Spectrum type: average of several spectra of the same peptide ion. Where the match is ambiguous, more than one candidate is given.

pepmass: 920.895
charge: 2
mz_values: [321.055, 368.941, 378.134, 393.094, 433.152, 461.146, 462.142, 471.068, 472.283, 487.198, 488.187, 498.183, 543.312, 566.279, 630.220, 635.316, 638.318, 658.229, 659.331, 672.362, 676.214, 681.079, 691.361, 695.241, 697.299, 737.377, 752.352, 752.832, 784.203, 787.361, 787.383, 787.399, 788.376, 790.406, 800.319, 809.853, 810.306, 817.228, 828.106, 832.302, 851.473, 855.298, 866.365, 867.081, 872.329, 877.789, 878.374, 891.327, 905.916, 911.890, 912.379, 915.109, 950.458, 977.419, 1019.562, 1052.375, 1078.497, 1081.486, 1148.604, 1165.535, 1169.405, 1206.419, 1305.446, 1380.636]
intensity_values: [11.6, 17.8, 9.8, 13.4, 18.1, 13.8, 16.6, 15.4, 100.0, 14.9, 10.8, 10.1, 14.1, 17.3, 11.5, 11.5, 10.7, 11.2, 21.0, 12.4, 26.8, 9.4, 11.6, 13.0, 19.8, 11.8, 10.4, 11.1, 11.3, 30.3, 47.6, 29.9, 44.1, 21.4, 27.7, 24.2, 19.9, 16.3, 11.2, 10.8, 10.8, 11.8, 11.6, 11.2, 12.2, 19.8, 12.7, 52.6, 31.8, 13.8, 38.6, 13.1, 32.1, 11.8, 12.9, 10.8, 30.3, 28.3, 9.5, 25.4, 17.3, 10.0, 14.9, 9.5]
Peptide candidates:
1. SDEESQSQYDEAPLSR 0.99
Chemical formula: C74H113N21O34
Intensity explained: 36%
Backbone bonds with an ion: 8 of 15
Ion assignments:
- a4, 433.152
- b4, 461.146
- y4, 472.283
- y5, 543.312
- b6-H2O, 658.229
- y6, 672.362
- b6, 676.214
- y7, 787.399
- b8, 891.327
- precursor-H2O(2+), 911.890
- precursor-NH3(2+), 912.379
- y8, 950.458
- y9, 1078.497
- y10, 1165.535
- b10, 1169.405
- y12, 1380.636

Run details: Derived from Zea mays. Fragmented by CID.